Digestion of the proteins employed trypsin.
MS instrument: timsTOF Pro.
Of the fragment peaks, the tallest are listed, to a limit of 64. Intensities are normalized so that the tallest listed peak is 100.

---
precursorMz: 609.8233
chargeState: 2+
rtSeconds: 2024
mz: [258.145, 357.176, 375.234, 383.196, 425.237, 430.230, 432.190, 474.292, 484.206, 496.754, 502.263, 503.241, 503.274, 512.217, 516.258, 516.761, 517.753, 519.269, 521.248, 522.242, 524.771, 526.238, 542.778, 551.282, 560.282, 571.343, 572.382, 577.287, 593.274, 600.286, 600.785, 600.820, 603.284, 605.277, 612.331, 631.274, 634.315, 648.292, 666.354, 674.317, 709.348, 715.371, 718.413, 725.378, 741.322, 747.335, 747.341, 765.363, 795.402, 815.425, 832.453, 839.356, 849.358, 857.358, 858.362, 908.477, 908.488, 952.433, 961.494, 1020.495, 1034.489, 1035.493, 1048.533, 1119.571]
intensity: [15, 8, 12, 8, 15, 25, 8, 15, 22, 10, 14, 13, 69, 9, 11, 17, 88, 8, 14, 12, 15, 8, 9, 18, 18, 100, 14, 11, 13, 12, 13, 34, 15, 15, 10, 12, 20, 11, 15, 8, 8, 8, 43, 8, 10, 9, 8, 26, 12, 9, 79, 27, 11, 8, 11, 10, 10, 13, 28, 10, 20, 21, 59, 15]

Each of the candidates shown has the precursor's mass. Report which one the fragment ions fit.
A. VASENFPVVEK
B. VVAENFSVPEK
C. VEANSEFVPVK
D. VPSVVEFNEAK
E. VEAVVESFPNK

A, i.e. VASENFPVVEK. Matched b and y fragment ions: 11 for A, 3 for B, 3 for C, 2 for D and 2 for E.

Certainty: near certain, 99%
Interpreted peaks:
258.145: b3
425.237: internal PVVE
474.292: y4
484.206: b5-NH3
516.258: y9-NH3²⁺
524.771: y9²⁺
551.282: y10-H2O²⁺
560.282: y10²⁺
571.343: y5
600.820: parent-H2O²⁺
631.274: b6-NH3
648.292: b6
718.413: y6
815.425: y7-NH3
832.453: y7
961.494: y8
1048.533: y9
1119.571: y10